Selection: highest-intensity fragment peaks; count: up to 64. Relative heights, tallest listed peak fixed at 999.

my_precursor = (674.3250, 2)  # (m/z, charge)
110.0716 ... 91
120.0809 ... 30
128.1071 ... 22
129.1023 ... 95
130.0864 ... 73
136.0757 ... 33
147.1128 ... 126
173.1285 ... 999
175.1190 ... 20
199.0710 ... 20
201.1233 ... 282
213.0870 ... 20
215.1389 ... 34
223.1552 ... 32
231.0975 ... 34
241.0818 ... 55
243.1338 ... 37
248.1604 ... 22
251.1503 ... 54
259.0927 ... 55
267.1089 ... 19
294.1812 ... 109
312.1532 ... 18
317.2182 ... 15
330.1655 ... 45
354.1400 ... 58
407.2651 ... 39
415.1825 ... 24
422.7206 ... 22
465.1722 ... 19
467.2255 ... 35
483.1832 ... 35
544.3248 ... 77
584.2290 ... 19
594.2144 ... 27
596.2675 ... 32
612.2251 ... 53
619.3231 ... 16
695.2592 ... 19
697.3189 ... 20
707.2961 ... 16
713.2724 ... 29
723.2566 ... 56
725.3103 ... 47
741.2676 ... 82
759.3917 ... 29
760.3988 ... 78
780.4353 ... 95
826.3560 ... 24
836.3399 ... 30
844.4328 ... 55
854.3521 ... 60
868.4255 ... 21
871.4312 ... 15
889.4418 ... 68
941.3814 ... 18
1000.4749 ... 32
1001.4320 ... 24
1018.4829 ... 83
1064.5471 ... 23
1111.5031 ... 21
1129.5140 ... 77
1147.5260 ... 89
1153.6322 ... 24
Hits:
* SLEEESEHIFK (99%)
Error: +0.0 ppm
Share of listed intensity explained: 74%
Backbone bonds with an ion: 8 of 10
Order not fixed by the main ion series: S1-L2, S6-E7
Ion assignments: a2 = 173.1285; b2 = 201.1233; y1 = 147.1128; y2 = 294.1812; y1-H2O = 129.1023; imm(H) = 110.0716; y9 = 1147.5260; y8 = 1018.4829; y6 = 760.3988; y4 = 544.3248; y9-H2O = 1129.5140; y1-NH3 = 130.0864; y7 = 889.4418; internal SEH = 354.1400; internal EE-H2O = 241.0818; internal EE = 259.0927; internal HI = 251.1503; b3 = 330.1655; y3 = 407.2651; internal LE = 243.1338; internal SEHI = 467.2255; internal ESEH = 483.1832; internal EE-CO = 231.0975; internal LE-CO = 215.1389; y8-H2O = 1000.4749; internal HI-CO = 223.1552; imm(F) = 120.0809; internal EH = 267.1089; b8 = 941.3814; b3-H2O = 312.1532; y7-H2O = 871.4312

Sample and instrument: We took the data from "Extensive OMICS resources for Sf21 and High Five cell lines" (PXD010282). The study covers Spodoptera frugiperda and Trichoplusia ni. Conditions of this sample: strain: Sf21; material: cells; extract: tryptic peptides, high pH reversed-phase prefractionated; method: MaxQuant Andromeda peak list, HCD FTMS. The protease here was trypsin. Fragment m/z values are singly charged equivalents where a charge could be assigned, and as recorded otherwise.